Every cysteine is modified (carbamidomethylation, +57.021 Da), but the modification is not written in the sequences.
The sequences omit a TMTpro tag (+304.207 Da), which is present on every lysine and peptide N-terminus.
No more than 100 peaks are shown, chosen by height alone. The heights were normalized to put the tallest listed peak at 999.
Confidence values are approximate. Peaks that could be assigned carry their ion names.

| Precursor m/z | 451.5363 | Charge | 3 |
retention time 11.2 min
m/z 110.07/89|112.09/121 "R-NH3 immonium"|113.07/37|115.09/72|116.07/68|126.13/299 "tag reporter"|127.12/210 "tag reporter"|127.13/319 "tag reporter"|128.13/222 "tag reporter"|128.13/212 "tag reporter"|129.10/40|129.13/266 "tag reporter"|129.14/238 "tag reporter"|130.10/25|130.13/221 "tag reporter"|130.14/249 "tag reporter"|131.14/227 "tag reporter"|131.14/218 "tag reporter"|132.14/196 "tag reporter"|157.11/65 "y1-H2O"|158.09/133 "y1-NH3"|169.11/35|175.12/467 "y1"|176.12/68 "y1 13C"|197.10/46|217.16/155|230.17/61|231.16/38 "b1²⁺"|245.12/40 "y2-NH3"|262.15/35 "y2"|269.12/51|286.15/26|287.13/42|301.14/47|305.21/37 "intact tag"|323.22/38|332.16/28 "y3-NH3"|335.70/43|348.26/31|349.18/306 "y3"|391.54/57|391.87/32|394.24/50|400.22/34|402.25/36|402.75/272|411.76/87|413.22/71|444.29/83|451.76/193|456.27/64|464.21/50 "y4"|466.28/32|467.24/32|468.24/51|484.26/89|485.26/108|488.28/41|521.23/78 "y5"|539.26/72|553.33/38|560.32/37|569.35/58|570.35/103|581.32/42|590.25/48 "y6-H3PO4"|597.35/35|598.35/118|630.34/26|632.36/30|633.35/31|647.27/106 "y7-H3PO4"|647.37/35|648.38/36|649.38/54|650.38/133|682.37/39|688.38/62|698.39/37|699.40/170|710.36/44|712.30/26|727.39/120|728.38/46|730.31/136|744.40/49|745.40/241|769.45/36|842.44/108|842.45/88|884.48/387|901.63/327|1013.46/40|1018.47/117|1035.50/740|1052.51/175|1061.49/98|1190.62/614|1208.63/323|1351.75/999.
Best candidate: RM[+15.9949]GS[+79.9663]GDSSR (90%)
Modifications: oxidation on M2 and phosphorylation on S4
Chemical formula: C42[13C]7H87N16[15N]2O22PS
Matched intensity: 36%
Bond coverage: 6 of 8
From protein: PHD finger protein 10 (Phf10, Q9D8M7)
Residues: 46-54
Protein's organism: Mus musculus
Neutral mass: 1351.587 Da

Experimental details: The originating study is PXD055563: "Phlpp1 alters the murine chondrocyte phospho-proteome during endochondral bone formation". Species: Mus musculus. Protease: trypsin. What were the spectra measured on? Orbitrap Fusion Lumos.